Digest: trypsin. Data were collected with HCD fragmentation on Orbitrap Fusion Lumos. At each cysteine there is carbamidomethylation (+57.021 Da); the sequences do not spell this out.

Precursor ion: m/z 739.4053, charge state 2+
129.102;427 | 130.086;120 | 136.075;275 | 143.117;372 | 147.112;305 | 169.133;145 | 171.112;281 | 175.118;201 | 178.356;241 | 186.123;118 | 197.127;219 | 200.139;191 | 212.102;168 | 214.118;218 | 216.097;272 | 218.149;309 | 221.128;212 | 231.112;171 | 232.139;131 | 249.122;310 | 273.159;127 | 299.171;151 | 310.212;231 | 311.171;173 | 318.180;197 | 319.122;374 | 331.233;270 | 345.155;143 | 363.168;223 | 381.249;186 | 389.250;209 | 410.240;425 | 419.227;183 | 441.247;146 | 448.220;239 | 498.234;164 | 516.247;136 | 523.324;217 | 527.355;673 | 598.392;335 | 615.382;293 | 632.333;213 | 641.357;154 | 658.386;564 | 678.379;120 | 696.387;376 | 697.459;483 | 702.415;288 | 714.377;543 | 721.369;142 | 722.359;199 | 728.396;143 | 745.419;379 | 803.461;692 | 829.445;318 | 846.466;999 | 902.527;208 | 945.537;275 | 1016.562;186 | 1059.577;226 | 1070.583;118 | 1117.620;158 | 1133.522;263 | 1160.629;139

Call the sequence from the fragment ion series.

Precursor m/z 739.4053, charge 2+, neutral mass 1476.796 Da.

y series | from C-terminus | start H2O + H+ (19.018):
y1 147.112: +128.094 = K
y2 218.149: +71.037 = A
y3 389.250: +171.101 = K(+43.01)
y ion 658.386: +269.136 = unidentified residues
y ion 745.419: +87.033 = S
y ion 846.466: +101.047 = T
y ion 945.537: +99.071 = V
y ion 1059.577: +114.040 = N
y ion 1160.629: +101.052 = T
MH+ - last y ion: 317.17 = unidentified residues

b ladder as read from the N-terminus, with a proton (1.007) as the base:
b2 171.112: +170.105 = possibly A + V, or G + L/I (order not shown)
b3 318.180: +147.068 = F
b4 419.227: +101.047 = T
b6 632.333: +213.106 = possibly G + R, or N + V (order not shown)

That gives [170.105 Da]FTNVTS[269.136 Da]K(carb)AK; these steps do not settle the rest.

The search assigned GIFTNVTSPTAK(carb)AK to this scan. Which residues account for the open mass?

170.105 Da is GI, whose residues add up to 170.106.
269.136 Da is PTA, whose residues add up to 269.138.
The peptide's calculated mass is 1476.794 Da.

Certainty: 90%
Fragment assignments: y8 (846.466), y6 (658.386), y1-H2O (129.102), y7 (745.419), a2 (143.117), y8-NH3 (829.445), y2 (218.149), y1 (147.112), b2 (171.112), y9 (945.537), y10 (1059.577), internal FTN (363.168), b6 (632.333), y3 (389.250), b3 (318.180), y2-H2O (200.139), b4 (419.227), y6-NH3 (641.357), internal PTAK(carb) (441.247), internal FTN-H2O (345.155), y7-NH3 (728.396), y11 (1160.629), b5-NH3 (516.247), y1-NH3 (130.086)